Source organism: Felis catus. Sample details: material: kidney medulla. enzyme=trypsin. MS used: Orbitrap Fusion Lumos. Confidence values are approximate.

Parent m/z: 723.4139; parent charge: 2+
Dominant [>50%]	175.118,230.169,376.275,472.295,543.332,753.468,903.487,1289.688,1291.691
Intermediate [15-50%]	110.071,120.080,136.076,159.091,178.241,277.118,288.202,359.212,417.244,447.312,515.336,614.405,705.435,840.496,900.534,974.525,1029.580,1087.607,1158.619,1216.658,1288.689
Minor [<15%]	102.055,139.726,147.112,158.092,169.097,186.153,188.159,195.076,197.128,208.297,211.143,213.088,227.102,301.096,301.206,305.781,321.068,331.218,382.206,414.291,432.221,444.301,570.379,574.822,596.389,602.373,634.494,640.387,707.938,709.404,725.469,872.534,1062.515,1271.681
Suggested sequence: [+229.1629]-ELAPLFEELR
Estimated probability: 99%
Modifications: a TMT 6/10/11-plex tag on the N-terminus; Chemical formula: C64[13C]4H109N14[15N]O19; Precursor mass error: +0.3 ppm; Share of listed intensity explained: 53%; Bonds covered: 9 of 9; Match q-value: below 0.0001; Source protein: Ragulator complex protein LAMTOR3 (LAMTOR3, A0ABI7YZ97); Taxon: Felis catus; Precursor neutral mass: 1444.813 Da; Stretches of unproven order: none
Peaks accounted for:
ion	m/z
y1	175.118
y2	288.202
y3	417.244
y7	903.487
y8	974.525
y9	1087.607
b1	359.212
b2	472.295
b3	543.332
b4	640.387
b5	753.468
b6	900.534
b7	1029.580
b8	1158.619
y1-17	158.092
a1	331.218
a2	444.301
a3	515.336
a5	725.469
internal AP	169.097
internal PL	211.143
internal FE	277.118
imm E	102.055
imm F	120.080
whole tag	230.169